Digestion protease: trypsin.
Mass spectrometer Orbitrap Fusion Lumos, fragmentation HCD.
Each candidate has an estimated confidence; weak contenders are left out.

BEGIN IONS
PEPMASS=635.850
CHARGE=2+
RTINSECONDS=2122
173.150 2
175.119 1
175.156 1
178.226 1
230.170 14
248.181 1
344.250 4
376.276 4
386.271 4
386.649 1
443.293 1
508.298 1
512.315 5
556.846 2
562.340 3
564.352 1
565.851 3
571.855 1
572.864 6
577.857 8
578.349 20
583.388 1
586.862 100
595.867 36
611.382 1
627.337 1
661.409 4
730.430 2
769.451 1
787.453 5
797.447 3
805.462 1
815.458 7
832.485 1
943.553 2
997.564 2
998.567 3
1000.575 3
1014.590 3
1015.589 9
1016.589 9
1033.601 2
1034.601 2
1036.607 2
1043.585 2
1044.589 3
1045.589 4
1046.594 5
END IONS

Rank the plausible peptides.
#1 [TMT6plex]-RGS[Phospho]VGEK[TMT6plex]	99%

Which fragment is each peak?
376.276 y1
562.340 y3
661.409 y4
386.271 b1
443.293 b2
730.430 y5-H3PO4
787.453 y6-H3PO4
512.315 b3-H3PO4
611.382 b4-H3PO4
797.447 b6-H3PO4
586.862 precursor-H3PO4²⁺
627.337 precursor-NH3²⁺
230.170 cleaved tag

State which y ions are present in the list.
y1, y3 and y4.

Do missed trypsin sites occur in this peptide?
Yes: after R1 (1 in all).

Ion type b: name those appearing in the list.
b1 and b2.